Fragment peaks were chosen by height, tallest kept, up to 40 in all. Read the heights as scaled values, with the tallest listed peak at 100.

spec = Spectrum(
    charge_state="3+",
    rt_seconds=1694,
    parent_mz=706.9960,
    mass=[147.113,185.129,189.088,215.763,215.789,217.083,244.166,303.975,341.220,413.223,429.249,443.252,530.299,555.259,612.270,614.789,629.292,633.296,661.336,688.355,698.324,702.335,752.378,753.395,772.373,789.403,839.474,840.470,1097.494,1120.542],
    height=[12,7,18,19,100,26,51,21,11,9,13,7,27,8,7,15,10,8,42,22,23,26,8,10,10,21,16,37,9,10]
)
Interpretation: SELGNQSPSTSNQQMTGQPK (confidence 90%)
Mods: none; Theoretical neutral mass: 2117.9648 Da; Intensity explained: 47%; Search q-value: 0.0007; Protein: Torsin-1A-interacting protein 1 (TOR1AIP1, F1N4E5); Residues: 326-345; Taxon: Bos taurus; Measured neutral mass: 2117.966 Da; Stretches of unproven order: S1-E2, L3-Q6, P8-Q13, G17-Q18
Identified fragments: 147.113 = y1, 244.166 = y2, 429.249 = y4, 530.299 = y5, 661.336 = y6, 789.403 = y7, 702.335 = y13++, 217.083 = b2, 629.292 = b6, 772.373 = y7-NH3, 612.270 = b6-NH3, 698.324 = b7-H2O, 189.088 = a2

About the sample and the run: The sample was sourced from Bos taurus. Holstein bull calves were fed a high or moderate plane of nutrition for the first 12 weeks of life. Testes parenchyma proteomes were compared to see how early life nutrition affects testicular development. Proteins were subjected to digestion with trypsin. MS instrument: Q Exactive | fragmentation: HCD.